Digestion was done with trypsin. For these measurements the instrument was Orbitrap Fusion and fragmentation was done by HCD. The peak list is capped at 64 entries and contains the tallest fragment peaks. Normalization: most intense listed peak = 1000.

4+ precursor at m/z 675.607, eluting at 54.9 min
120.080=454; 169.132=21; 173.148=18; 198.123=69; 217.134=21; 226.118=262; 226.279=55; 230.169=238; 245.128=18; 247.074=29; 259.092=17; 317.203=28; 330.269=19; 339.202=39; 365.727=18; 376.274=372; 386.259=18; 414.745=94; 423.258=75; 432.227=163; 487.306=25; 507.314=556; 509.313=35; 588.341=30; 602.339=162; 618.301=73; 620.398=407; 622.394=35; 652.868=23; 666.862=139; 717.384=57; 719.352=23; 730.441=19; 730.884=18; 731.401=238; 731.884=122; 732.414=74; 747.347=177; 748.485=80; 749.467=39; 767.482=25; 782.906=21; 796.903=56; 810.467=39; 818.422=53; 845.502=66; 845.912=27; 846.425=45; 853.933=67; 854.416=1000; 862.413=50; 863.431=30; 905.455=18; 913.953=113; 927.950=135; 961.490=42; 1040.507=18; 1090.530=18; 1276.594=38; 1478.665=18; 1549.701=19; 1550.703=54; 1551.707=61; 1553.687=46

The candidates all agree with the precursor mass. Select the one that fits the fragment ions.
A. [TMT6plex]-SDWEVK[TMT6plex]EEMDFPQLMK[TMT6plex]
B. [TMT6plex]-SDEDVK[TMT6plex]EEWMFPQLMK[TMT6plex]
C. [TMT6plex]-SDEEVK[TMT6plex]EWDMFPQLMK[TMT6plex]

Candidate A, [TMT6plex]-SDWEVK[TMT6plex]EEMDFPQLMK[TMT6plex].

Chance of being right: 0.99
Fragment matches: 120.080 (immonium F) | 198.123 (internal PQ-CO) | 217.134 (internal FP-CO) | 226.118 (internal PQ) | 230.169 (whole tag) | 245.128 (internal FP) | 247.074 (internal MD) | 259.092 (internal EE) | 317.203 (b1) | 339.202 (internal PQL) | 376.274 (y1) | 414.745 (y5-NH3^2+) | 423.258 (y5^2+) | 432.227 (b2) | 487.306 (internal K[TMT6plex]E) | 507.314 (y2) | 602.339 (b6^2+) | 618.301 (b3) | 620.398 (y3) | 666.862 (b7^2+) | 719.352 (a4) | 730.441 (y4-H2O) | 747.347 (b4) | 796.903 (b9^2+) | 845.502 (y5) | 854.416 (b10^2+) | 927.950 (b11^2+) | 1040.507 (b13^2+)